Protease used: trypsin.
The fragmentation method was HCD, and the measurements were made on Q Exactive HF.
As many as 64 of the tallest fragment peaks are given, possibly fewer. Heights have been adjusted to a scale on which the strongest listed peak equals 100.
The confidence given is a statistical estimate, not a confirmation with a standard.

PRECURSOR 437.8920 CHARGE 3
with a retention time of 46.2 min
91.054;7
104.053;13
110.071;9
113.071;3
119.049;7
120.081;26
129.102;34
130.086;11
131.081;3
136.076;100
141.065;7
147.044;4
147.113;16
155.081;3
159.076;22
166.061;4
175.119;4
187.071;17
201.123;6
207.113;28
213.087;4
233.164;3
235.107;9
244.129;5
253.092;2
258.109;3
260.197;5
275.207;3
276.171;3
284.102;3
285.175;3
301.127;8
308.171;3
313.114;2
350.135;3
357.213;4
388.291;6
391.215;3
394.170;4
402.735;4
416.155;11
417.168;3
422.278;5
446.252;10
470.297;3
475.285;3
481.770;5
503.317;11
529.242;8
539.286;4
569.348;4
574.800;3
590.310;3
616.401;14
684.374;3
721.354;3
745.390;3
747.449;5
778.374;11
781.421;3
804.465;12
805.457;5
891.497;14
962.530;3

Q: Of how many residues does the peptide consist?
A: It has 12 residues.

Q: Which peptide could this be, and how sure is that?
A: YADASGMLDKLK
Conf.: firm
Next best: none close

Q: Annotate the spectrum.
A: 147.113 -> y1+ +K | 260.197 -> y2+ +L | 388.291 -> y3+ +K | 503.317 -> y4+ +D | 616.401 -> y5+ +L | 747.449 -> y6+ +M | 804.465 -> y7+ +G | 402.735 -> y7++ | 891.497 -> y8+ +S | 446.252 -> y8++ | 962.530 -> y9+ +A | 481.770 -> y9++ | 539.286 -> y10++ +D | 574.800 -> y11++ +A | 235.107 -> b2+ +YA | 350.135 -> b3+ +D | 129.102 -> y1-H2O+ | 130.086 -> y1-NH3+ | 207.113 -> a2+ | 131.081 -> int. AS-CO | 141.065 -> int. AS-H2O | 159.076 -> int. AS | 187.071 -> int. AD | 244.129 -> int. DK | 258.109 -> int. ADA | 357.213 -> int. LDK | 470.297 -> int. LDKL | 104.053 -> immonium M | 136.076 -> immonium Y

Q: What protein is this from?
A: DNA gyrase subunit B (gyrB, A0ABY0UNN2, Maribacter dokdonensis), residues 306 to 317 (not unique: other genes encoding it, 1).

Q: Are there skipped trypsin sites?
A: 1, located after K10.

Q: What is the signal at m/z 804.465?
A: Peak m/z 804.465 -> y7+: the last 7 residues (GMLDKLK), charge 1+.